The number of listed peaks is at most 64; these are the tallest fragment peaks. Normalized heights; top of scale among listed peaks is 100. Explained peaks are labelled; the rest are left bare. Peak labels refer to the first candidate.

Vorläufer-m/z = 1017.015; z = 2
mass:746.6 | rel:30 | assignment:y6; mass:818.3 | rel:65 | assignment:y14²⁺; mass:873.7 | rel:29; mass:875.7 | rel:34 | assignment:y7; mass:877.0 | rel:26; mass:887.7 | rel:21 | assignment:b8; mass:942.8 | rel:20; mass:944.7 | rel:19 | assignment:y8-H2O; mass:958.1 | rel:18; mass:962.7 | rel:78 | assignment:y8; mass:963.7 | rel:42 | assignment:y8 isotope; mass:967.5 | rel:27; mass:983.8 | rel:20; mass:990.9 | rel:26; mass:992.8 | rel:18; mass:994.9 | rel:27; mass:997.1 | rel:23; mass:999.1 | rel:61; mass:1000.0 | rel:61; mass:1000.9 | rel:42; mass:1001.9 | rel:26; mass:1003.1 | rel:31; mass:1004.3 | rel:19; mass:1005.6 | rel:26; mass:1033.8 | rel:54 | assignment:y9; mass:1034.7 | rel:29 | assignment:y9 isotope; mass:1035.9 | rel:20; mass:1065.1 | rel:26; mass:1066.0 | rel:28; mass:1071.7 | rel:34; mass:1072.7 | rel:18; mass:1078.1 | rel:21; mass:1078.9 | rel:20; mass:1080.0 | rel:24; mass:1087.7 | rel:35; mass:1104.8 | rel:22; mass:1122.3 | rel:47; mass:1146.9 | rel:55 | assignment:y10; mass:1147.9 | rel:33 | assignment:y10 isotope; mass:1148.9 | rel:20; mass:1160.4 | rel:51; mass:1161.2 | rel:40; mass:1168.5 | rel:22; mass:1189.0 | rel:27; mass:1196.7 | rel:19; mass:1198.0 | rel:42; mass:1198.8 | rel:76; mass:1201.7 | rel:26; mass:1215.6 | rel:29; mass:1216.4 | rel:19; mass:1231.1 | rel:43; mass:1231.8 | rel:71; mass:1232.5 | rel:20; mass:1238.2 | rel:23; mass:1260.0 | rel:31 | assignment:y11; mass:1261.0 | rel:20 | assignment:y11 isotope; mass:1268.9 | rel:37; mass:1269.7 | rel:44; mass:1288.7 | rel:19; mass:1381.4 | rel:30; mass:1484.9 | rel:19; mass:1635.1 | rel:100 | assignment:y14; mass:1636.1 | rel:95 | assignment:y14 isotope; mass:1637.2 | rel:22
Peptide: LADVPDYLLASEGQEVWK
P(correct): 0.90
Lower-ranked matches: nothing close
Chemical formula: C93H141N21O30
Calculated mass: 2032.0153 Da
Share of listed intensity explained: 32%
Bonds covered: 7 of 17
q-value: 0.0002
Neutral mass: 2032.015 Da
Order taken from the database: L1-V4, P5-Y7, G13-K18

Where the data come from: In terms of species, the sample is from Selaginella moellendorffii. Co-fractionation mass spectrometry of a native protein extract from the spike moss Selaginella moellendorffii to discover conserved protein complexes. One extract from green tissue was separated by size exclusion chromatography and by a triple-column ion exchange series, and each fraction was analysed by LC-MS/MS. The protease used was trypsin. Instrument = Orbitrap Fusion Lumos. Low-resolution MS/MS; allow 0.5 m/z on fragment masses.